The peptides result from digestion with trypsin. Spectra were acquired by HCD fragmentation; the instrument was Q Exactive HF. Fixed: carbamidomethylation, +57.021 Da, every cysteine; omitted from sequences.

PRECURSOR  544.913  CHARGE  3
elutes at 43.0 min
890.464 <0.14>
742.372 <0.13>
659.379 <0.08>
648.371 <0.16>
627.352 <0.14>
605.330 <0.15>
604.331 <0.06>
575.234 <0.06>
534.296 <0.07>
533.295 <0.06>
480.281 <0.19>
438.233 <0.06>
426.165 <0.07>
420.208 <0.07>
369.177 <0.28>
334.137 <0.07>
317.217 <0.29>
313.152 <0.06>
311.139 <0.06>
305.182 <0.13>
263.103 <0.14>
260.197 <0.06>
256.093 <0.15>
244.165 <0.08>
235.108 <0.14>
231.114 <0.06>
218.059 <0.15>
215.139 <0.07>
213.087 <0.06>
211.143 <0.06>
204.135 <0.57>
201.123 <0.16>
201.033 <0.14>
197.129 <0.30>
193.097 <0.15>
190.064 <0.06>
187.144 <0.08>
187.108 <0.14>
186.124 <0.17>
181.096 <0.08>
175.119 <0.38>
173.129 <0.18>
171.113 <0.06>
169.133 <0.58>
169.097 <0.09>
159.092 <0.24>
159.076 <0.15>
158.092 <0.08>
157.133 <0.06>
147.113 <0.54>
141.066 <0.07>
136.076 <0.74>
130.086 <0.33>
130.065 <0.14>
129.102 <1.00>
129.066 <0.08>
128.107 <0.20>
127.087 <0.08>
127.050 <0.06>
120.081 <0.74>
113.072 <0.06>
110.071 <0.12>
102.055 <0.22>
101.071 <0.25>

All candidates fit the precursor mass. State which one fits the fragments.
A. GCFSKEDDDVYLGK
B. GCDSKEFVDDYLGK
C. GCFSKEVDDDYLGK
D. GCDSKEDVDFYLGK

D
Ion types: b and y; matched: 5 for A, 5 for B, 5 for C and 7 for D.

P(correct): 99%
Labelled peaks: 147.113 = y(1); 204.135 = y(2); 317.217 = y(3); 480.281 = y(4); 627.352 = y(5); 742.372 = y(6); 218.059 = b(2); 129.102 = y(1)-H2O; 130.086 = y(1)-NH3; 186.124 = y(2)-H2O; 187.108 = y(2)-NH3; 190.064 = a(2); 426.165 = int. DFY; 102.055 = immonium E; 120.081 = immonium F; 136.076 = immonium Y